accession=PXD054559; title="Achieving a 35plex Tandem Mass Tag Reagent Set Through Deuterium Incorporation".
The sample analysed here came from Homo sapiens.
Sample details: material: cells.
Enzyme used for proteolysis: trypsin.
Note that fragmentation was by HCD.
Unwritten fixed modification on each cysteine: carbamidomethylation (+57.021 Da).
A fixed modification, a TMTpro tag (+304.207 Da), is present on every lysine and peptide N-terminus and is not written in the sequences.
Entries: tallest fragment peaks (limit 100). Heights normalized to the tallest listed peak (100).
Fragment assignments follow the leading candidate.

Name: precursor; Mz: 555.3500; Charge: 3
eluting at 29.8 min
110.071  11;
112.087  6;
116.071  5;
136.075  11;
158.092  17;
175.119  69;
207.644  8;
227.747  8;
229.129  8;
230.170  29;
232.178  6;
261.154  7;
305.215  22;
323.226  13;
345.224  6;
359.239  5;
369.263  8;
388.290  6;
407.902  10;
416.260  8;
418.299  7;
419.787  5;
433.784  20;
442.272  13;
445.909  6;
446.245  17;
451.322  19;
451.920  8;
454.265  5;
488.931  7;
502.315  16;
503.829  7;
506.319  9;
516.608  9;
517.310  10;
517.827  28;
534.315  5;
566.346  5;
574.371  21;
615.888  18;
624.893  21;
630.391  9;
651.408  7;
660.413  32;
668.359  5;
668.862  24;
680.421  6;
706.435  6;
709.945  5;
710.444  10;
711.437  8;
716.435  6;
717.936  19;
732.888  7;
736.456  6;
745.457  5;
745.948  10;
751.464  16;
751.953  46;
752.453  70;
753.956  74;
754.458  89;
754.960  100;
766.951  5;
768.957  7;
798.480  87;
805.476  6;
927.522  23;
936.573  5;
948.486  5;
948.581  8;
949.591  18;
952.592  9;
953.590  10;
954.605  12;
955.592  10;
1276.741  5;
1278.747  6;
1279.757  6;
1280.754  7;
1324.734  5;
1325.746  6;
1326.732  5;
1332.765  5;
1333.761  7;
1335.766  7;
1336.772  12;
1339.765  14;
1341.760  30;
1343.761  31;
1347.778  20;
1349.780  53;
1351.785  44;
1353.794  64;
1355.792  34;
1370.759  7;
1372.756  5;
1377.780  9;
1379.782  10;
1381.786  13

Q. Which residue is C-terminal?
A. That is arginine (R).

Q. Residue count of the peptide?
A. The peptide has 10 residues.

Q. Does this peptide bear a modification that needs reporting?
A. None.

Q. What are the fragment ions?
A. y1 +R 175.119; y3 +VA 345.224; y4 +A 416.260; y5 +T 517.310; y6 +L 630.391; y8 +PA 798.480; y9 +E 927.522; b1^2+ +K 369.263; b2^2+ +E 433.784; b4^2+ +PA 517.827; b5^2+ +L 574.371; b6^2+ +T 624.893; b7^2+ +A 660.413; b8^2+ +V 709.945; b9^2+ +A 745.457; y1-NH3 158.092; y2-NH3 229.129; b6-H2O^2+ 615.888; b7-H2O^2+ 651.408; b9-H2O^2+ 736.456; int(PALTA) 454.265; imm. R-NH3 112.087; intact tag 305.215

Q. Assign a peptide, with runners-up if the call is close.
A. {"KEPALTAVAR": "99%"}

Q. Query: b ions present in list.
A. b1, b2, b4, b5, b6, b7, b8 and b9.

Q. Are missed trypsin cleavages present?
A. The enzyme failed to cut after K1, giving a count of 1.

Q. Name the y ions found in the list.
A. y1, y3, y4, y5, y6, y8 and y9.